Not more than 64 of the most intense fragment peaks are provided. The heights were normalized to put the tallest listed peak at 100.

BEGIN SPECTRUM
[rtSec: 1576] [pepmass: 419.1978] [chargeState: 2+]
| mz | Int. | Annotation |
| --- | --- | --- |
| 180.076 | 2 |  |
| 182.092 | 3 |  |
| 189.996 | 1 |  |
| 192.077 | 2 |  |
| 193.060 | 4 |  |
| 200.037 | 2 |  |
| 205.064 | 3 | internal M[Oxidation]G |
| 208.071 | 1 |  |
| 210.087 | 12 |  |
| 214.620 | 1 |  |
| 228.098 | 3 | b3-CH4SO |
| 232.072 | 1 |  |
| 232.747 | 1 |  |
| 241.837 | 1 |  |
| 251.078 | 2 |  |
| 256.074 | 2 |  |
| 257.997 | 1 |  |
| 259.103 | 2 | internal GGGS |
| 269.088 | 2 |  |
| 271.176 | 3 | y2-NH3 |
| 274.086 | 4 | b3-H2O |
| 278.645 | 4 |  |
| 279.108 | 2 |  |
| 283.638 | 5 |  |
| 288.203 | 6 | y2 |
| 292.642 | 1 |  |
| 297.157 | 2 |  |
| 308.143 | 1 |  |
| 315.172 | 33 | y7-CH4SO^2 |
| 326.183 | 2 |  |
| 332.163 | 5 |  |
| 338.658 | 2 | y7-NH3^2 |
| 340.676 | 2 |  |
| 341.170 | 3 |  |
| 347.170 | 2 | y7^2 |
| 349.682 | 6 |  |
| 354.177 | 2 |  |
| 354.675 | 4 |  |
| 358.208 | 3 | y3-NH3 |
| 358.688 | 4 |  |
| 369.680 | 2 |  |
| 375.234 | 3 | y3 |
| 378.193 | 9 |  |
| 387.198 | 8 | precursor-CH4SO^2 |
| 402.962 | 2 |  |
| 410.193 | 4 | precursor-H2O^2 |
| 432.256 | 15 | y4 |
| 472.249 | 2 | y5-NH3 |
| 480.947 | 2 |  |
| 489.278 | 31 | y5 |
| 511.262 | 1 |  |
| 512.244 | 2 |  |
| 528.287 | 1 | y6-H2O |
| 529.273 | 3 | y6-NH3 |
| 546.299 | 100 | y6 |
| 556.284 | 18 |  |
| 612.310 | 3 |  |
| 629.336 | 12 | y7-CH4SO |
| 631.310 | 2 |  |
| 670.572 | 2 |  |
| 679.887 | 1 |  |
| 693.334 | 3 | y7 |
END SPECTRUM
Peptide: GSM[Oxidation]GGGSLR - high, 99%
Molecular formula: C31H56N12O13S; Monoisotopic mass: 836.3811 Da; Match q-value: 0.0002; Source protein: Bacteriochlorophyll c-binding protein (csmA, P0A314); Location: 49-57; Organism: Chlorobaculum tepidum; Observed mass: 836.381 Da; Specificity: one end was not made by the enzyme; Residues the ladder does not order: G1-S2, L8-R9

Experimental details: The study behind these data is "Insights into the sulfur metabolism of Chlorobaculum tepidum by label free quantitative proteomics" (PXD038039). The sample was prepared from Chlorobaculum tepidum TLS. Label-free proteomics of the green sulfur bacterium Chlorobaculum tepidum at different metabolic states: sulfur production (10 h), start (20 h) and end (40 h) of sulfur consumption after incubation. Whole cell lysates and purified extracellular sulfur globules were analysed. Conditions of this sample: material: whole cell lysate; time: 40 hours post incubation. Protease for the digest: trypsin. MS/MS fragmentation: HCD.